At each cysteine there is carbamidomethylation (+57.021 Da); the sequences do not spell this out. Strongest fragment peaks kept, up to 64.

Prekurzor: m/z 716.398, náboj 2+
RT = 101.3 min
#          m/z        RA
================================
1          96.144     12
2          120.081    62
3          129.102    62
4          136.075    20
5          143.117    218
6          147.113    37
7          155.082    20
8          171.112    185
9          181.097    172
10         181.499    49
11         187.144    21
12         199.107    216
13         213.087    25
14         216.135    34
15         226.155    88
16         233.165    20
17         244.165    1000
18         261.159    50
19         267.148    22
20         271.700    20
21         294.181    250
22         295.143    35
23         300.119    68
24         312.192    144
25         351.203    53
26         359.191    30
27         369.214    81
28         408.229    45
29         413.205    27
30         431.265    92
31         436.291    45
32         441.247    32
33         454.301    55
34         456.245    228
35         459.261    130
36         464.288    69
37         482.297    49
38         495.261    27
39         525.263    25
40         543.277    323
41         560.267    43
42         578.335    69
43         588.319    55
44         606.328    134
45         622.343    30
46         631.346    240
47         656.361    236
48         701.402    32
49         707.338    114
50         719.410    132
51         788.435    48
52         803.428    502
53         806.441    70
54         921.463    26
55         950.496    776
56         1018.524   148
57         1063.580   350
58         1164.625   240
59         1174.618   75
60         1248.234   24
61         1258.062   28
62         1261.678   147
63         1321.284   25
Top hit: GLPTLFFISPDPK
Assignment confidence: 0.99
Close rivals: none
Molecular formula: C70H106N14O18; Monoisotopic mass: 1430.7810 Da; Explained intensity: 86%; Backbone bonds with an ion: 11 of 12; Source protein: Thioredoxin domain-containing protein (KIW84_056158, A0A9D4WYK3); Residues: 135-147; Measured neutral mass: 1430.781 Da; Residues the ladder does not order: G1-L2
Identified fragments: {"y1 +K": 147.113, "y2 +P": 244.165, "y3 +D": 359.191, "y4 +P": 456.245, "y5 +S": 543.277, "y6 +I": 656.361, "y7 +F": 803.428, "y8 +F": 950.496, "y9 +L": 1063.580, "y10 +T": 1164.625, "y11 +P": 1261.678, "y11++": 631.346, "b2 +GL": 171.112, "b4 +PT": 369.214, "b5 +L": 482.297, "y1-H2O": 129.102, "y2-H2O": 226.155, "y5-H2O": 525.263, "y11-H2O++": 622.343, "b4-H2O": 351.203, "b5-H2O": 464.288, "a2": 143.117, "a5": 454.301, "internal PT-H2O": 181.097, "internal PT": 199.107, "internal PD": 213.087, "internal LF-CO": 233.165, "internal LF": 261.159, "internal FF-CO": 267.148, "internal LPT-H2O": 294.181, "internal FF": 295.143, "internal SPD": 300.119, "internal LPT": 312.192, "internal LFF": 408.229, "internal ISPD": 413.205, "internal PTLF": 459.261, "internal FFIS": 495.261, "internal PTLFF": 606.328, "internal PTLFFI": 719.410, "immonium F": 120.081}

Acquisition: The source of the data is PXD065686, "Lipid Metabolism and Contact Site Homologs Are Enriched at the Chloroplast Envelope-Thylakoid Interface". The sample originates from Lathyrus oleraceus. Experimental condition: material: chloroplast membrane fraction; extract: sucrose gradient membrane fraction, in-gel tryptic digest. Proteolysis was carried out with trypsin. The mass spectrometer was Orbitrap Eclipse.